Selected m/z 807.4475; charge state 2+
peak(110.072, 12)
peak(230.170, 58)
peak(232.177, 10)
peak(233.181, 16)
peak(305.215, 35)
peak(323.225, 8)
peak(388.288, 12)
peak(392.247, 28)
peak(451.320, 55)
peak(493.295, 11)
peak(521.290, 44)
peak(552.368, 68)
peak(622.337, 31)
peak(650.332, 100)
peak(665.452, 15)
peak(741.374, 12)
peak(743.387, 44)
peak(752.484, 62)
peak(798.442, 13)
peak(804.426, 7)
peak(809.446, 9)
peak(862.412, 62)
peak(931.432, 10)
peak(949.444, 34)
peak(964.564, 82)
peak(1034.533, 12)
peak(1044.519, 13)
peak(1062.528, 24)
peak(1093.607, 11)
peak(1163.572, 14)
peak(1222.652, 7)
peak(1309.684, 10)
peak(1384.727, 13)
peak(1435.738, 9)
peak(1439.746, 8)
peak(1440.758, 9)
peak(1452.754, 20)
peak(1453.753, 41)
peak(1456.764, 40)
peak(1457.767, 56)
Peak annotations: 451.32: y1+, 552.37: y2+, 665.45: y3+, 752.48: y4+, 964.56: y6+, 1093.61: y7+, 1222.65: y8+, 392.25: b1+, 521.29: b2+, 650.33: b3+, 862.41: b5+, 949.44: b6+, 1062.53: b7+, 1163.57: b8+, 931.43: b6-H2O+, 1044.52: b7-H2O+, 493.30: a2+, 622.34: a3+, 1034.53: a7+, 798.44: precursor-H2O++, 305.22: whole tag
Best hit: (tmtpro)-SEEPDSITK(tmtpro) (0.99)
Matched intensity: 65%
Source protein: E3 SUMO-protein ligase RanBP2 (RANBP2, P49792)
Protein positions: 2793-2801
Neutral mass: 1612.880 Da

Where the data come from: Experimental condition: organism: Homo sapiens; influenza A virus; strain: A549; material: cells; fraction: F14. The digest was prepared with trypsin. The fragments were produced by HCD.